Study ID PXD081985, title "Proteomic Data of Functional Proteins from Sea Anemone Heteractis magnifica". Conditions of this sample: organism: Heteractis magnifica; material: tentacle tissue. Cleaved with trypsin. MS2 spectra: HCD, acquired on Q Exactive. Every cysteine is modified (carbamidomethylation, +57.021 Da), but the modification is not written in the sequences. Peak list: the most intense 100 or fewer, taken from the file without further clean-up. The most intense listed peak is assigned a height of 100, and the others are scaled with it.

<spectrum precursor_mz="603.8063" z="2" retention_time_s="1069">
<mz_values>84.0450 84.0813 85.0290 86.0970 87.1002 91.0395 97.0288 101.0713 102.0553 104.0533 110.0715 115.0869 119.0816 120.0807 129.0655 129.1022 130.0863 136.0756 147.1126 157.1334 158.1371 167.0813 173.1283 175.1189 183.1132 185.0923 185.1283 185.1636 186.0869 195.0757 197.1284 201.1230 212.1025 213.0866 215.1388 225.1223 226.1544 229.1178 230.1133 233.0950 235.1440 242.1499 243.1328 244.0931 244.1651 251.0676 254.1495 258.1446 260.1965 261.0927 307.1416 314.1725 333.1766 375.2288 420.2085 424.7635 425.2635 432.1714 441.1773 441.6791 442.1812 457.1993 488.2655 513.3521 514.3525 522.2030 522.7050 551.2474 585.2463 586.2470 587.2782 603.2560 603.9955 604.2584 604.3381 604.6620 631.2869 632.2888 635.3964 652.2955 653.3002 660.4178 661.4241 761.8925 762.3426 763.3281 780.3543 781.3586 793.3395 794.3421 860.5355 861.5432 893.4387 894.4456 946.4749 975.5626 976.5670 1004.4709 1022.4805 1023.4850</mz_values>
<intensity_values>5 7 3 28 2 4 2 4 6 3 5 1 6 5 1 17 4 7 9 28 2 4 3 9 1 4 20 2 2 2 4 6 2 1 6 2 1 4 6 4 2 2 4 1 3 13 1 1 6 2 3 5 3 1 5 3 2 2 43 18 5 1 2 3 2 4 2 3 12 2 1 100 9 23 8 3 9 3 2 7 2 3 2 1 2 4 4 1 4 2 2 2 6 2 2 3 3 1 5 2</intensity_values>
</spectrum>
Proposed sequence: unassigned